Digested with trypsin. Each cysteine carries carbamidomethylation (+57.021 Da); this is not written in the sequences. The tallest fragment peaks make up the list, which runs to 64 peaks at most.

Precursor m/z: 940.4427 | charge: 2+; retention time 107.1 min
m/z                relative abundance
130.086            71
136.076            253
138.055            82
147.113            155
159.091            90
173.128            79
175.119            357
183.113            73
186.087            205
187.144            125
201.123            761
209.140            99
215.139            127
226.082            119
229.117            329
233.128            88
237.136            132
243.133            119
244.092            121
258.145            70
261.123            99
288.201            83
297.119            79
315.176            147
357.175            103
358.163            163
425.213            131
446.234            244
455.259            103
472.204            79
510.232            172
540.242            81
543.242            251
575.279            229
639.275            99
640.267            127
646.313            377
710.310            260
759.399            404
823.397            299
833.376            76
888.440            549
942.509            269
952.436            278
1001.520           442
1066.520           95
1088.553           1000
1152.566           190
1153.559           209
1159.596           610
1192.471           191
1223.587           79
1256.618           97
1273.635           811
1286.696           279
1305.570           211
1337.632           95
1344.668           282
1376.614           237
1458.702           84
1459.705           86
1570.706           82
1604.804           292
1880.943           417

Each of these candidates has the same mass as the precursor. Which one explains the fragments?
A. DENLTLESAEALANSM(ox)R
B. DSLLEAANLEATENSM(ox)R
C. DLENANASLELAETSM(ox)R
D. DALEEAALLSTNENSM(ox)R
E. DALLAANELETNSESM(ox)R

C.

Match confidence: 99%
Annotation:
175.119 → y1
201.123 → a2
229.117 → b2
357.175 → internal LEN
358.163 → b3
446.234 → y4-CH4SO
472.204 → b4
510.232 → y4
543.242 → b5
575.279 → y5-CH4SO
639.275 → y5
640.267 → b6-NH3
646.313 → y6-CH4SO
710.310 → y6
759.399 → y7-CH4SO
823.397 → y7
888.440 → y8-CH4SO
952.436 → y8
1001.520 → y9-CH4SO
1088.553 → y10-CH4SO
1152.566 → y10
1159.596 → y11-CH4SO
1223.587 → y11
1273.635 → y12-CH4SO
1337.632 → y12
1344.668 → y13-CH4SO